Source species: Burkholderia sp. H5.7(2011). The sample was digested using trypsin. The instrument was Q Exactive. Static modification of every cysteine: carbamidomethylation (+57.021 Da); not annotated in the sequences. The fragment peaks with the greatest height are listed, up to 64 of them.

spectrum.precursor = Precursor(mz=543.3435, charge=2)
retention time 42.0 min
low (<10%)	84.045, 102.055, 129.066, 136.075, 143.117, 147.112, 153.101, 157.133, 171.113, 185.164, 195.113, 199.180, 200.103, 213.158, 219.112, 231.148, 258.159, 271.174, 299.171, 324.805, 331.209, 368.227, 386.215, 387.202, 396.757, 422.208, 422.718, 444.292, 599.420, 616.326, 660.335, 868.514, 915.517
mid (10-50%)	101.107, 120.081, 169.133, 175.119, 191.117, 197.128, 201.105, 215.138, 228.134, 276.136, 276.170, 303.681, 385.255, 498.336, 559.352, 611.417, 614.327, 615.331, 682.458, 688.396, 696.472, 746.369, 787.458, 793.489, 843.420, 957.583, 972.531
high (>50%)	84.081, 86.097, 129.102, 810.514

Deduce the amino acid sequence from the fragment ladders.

A neutral mass of 1084.672 Da follows from the precursor at m/z 543.3435 with charge 2+.

y ions in order from the C-terminus, measured from water plus a proton (19.018):
y1 175.119: +156.101 = R
y3 385.255: +210.136 = perhaps L/I + P (order unknown)
y4 498.336: +113.081 = L/I
y5 611.417: +113.081 = L/I
y6 682.458: +71.041 = A
y7 810.514: +128.056 = Q
y8 957.583: +147.069 = F
Whole peptide (MH+) minus the last y ion: 128.10 = K

These steps get as far as KFQALL<210.136>R, leaving the gaps open. Leu and Ile weigh the same, so both are written L.

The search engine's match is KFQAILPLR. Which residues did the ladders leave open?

210.136 = PL (calculated 210.137)
Its calculated mass is 1084.676 Da, and the precursor gives 1084.672.

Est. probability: 0.99
Peak annotations: 175.119 [y1], 385.255 [y3], 498.336 [y4], 611.417 [y5], 682.458 [y6], 810.514 [y7], 957.583 [y8], 276.170 [b2], 271.174 [y2-NH3], 368.227 [y3-NH3], 793.489 [y7-NH3], 258.159 [b2-H2O], 386.215 [b3-H2O], 387.202 [b3-NH3], 101.107 [a1], 200.103 [int. QA], 84.045 [Imm-Q-NH3], 84.081 [Imm-K-NH3], 86.097 [Imm-L/I], 120.081 [Imm-F]
Further peaks fit a co-eluting peptide: LGGAVEGILTR (2+), giving 171.113 [b2], 228.134 [b3], 299.171 [b4], 559.352 [y5], 688.396 [y6], 787.458 [y7], 915.517 [y9]